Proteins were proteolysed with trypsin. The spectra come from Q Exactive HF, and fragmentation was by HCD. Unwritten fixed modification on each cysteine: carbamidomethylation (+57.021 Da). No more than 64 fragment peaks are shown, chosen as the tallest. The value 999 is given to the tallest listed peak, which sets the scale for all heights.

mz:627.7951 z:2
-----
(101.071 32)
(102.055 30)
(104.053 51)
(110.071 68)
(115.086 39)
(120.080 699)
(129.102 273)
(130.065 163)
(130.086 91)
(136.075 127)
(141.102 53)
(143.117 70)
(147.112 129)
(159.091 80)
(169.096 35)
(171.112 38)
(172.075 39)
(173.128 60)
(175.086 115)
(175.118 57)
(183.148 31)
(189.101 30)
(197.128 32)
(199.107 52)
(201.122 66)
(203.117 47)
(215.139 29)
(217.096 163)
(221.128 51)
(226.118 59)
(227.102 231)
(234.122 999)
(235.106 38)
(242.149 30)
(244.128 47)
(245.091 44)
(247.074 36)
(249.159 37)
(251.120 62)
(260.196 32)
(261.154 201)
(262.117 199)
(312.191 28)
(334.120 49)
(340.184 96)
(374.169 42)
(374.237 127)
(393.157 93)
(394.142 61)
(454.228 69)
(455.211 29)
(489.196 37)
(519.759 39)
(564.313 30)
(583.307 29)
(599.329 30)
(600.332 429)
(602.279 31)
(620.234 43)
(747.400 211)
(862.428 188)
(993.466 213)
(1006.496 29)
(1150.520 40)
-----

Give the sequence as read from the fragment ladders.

The precursor's neutral mass is 1253.576 Da, given m/z 627.7951 and charge 2+.

y-ion series, C-terminus onward, starting at 19.018 (water plus a proton):
y1 147.112: +128.094 = K
y2 261.154: +114.042 = N
y3 374.237: +113.083 = L/I
y5 600.332: +226.095 = tentatively E + P, order unknown
y6 747.400: +147.068 = F
y7 862.428: +115.028 = D
y8 993.466: +131.038 = M
Last y ion to MH+: 261.12 = tentatively F + N, order unknown

b ions: N-terminus first, starting mass one proton (1.007):
b2 262.117: +261.110 = tentatively F + N, order unknown
b3 393.157: +131.040 = M

From these steps alone: [261.110]MDF[226.095]LNK. Mass does not tell L from I, so L stands for either.

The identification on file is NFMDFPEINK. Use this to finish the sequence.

The gap of 261.110 is NF, calculated 261.111.
The gap of 226.095 is PE, calculated 226.095.
Its calculated mass is 1253.575 Da, and the precursor gives 1253.576.

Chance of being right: 99%
Fragment matches: 102.06 = immonium E; 104.05 = immonium M; 120.08 = immonium F; 129.10 = y1-H2O; 130.09 = y1-NH3; 147.11 = y1; 199.11 = internal PE-CO; 227.10 = internal PE; 234.12 = a2; 244.13 = y2-NH3; 245.09 = b2-NH3; 247.07 = internal MD; 261.15 = y2; 262.12 = b2; 340.18 = internal PEI; 374.17 = internal FPE; 374.24 = y3; 393.16 = b3; 394.14 = internal FMD; 454.23 = internal PEIN; 489.20 = internal DFPE; 583.31 = y5-NH3; 600.33 = y5; 747.40 = y6; 862.43 = y7; 993.47 = y8